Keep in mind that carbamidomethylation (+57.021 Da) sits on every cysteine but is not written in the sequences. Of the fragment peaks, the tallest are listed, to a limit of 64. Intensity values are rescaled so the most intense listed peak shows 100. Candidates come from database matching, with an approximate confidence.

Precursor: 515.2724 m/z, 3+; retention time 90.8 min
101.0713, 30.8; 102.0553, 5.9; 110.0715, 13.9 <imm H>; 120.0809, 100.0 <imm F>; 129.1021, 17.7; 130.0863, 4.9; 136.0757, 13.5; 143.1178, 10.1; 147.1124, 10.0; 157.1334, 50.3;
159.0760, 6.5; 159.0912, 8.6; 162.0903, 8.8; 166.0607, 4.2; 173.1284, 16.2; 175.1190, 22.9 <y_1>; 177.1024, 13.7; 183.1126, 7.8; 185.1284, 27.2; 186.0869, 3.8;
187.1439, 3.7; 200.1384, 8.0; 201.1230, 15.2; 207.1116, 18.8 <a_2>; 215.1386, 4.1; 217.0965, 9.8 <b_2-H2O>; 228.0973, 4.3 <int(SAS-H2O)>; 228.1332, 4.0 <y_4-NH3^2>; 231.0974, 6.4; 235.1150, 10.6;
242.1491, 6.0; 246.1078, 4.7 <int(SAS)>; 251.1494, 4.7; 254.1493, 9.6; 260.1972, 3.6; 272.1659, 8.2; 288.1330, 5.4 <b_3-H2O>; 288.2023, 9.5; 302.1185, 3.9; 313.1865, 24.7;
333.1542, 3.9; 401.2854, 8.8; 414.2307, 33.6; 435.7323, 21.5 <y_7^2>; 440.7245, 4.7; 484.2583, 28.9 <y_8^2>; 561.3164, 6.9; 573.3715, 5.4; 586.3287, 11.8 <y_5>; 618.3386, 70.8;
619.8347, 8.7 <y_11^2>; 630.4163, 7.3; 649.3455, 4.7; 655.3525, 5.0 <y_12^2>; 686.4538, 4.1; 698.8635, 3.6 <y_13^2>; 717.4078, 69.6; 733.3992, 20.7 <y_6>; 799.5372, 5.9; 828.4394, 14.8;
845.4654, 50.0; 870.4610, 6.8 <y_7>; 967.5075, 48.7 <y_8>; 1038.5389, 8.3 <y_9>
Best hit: FSASLAPHFNSLPR
Posterior probability: 99%
PTMs: none
Chemical formula: C71H106N20O19
Calculated monoisotopic mass: 1542.7943 Da
Error: +0.7 ppm
Share of listed intensity explained: 35%
Backbone bonds with an ion: 9 of 13
Observed mass: 1542.795 Da
Residues the ladder does not order: S4-L5, N10-P13

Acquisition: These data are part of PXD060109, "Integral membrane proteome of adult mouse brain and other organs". Source species: Mus musculus. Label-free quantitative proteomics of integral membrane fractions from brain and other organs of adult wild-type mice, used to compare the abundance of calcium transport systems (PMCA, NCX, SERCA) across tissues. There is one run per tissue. Conditions of this sample: genotype: wild type; material: bladder; extract: integral membrane fraction (carbonate-extracted); time: adult. Digestion of the proteins employed trypsin.